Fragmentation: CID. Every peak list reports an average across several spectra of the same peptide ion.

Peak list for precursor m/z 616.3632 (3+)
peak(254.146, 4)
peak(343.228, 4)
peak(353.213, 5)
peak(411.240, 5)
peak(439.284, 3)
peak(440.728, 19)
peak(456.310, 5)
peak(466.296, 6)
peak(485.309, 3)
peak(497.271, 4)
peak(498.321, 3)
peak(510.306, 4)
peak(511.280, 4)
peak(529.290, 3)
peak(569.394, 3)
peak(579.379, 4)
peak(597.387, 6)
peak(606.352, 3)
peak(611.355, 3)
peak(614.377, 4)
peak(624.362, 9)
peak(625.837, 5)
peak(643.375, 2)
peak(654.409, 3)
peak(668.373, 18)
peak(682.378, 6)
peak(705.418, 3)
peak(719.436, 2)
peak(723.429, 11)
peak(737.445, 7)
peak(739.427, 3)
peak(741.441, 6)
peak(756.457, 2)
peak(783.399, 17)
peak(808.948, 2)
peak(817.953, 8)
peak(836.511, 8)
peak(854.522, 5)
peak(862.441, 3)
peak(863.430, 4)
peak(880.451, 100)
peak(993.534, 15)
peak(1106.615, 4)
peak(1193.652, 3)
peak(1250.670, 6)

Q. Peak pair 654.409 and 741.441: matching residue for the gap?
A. They sit 87.032 apart, and that matches serine (S) (residue mass 87.032).

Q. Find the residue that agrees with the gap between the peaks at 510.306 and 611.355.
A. Gap 101.049: threonine (T), residue mass 101.048.

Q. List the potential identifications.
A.
  VIGTLLGSLLPDGTVHVR: 99%

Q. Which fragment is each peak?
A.
y8 880.451
y8++ 440.728
y6 668.373
y7 783.399
y9 993.534
b8-H2O 723.429
b9-H2O 836.511
y16++ 817.953
b8 741.441
b6 597.387
y12 1250.670
b5-H2O 466.296
y13++ 682.378
b4-H2O 353.213
y3 411.240
y12++ 625.837
b9 854.522
y9++ 497.271
y8-NH3 863.430
y4 510.306
y10 1106.615
b6-H2O 579.379
y11 1193.652
y8-H2O 862.441
y5 611.355
a6 569.394
b7 654.409
y16-H2O++ 808.948

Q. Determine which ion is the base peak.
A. The annotation at m/z 880.451 is y8, which stands for the last 8 residues (PDGTVHVR), charge 1+.